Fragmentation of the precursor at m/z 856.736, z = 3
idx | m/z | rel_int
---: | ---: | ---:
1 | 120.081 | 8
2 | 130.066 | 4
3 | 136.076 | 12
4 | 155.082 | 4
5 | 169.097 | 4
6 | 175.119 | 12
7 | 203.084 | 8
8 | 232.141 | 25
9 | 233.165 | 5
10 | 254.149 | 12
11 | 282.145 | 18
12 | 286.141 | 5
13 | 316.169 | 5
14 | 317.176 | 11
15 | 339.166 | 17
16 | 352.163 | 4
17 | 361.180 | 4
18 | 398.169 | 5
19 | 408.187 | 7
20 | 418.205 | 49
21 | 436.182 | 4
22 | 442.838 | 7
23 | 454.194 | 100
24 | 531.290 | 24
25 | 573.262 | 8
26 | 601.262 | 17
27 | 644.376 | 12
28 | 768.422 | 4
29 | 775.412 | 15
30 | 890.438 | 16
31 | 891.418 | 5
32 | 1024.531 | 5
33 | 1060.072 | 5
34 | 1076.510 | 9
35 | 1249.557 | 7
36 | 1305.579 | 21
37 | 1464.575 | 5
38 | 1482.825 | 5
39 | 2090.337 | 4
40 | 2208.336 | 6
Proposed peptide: QGLGDFIGYSGPAGGDWDMLIGEGR - 90%
Monoisotopic mass: 2567.1751 Da | Explained intensity: 76% | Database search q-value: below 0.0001 | Precursor neutral mass: 2567.186 Da | Order not shown by the fragments: Q1-A13, G14-D16
Annotation: [(175.119, "y1"), (232.141, "y2"), (361.180, "y3"), (418.205, "y4"), (531.290, "y5"), (644.376, "y6"), (775.412, "y7"), (890.438, "y8"), (1076.510, "y9"), (1305.579, "y12"), (282.145, "b3-NH3"), (339.166, "b4-NH3"), (454.194, "b5-NH3"), (601.262, "b6-NH3"), (155.082, "internal GP"), (169.097, "internal PA"), (286.141, "internal LGD"), (398.169, "internal PAGGD"), (120.081, "F immonium"), (136.076, "Y immonium")]

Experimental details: The sample: material: cell pellet. Protein cleavage by trypsin. Data acquired on Q Exactive.